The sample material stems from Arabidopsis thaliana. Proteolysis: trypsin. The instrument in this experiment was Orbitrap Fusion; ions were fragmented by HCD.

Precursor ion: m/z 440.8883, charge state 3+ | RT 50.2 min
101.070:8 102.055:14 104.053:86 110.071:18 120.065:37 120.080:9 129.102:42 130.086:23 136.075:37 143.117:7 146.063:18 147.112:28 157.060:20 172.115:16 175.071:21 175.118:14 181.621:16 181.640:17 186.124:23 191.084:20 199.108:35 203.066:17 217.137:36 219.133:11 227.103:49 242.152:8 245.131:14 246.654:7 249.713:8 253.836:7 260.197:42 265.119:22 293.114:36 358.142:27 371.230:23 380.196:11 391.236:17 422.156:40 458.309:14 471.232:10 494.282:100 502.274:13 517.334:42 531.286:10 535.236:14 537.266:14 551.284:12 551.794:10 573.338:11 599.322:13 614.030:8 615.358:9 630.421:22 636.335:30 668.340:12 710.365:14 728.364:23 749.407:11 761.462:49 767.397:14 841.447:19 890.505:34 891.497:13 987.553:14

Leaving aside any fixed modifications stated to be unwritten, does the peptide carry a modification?
Nope.

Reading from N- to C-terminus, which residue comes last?
K, lysine.

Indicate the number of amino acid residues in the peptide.
Its length is 11 residues.

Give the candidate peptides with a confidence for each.
MSDPEMIKEIK
Probability: 0.99

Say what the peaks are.
y8^2+ 494.282; imm M 104.053; y6 761.462; y1-18 129.102; y2 260.197; y4 517.334; y7 890.505; y1 147.112; int PEM 358.142; y3-18 371.230; int PEMIKE 728.364; y1-17 130.086; y5 630.421; a2 191.084; imm E 102.055; y8 987.553; int PEMIK 599.322; y9^2+ 551.794

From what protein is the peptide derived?
Pyridoxal 5'-phosphate synthase subunit PDX1.1 (PDX11, O80448), residues 78 to 88 (other genes whose proteins hold it: 2).

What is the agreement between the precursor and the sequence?
Since the calculated m/z is 440.8894, the error works out to -2.6 ppm.

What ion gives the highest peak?
m/z 494.282 is y8^2+: the last 8 residues (PEMIKEIK), charge 2+.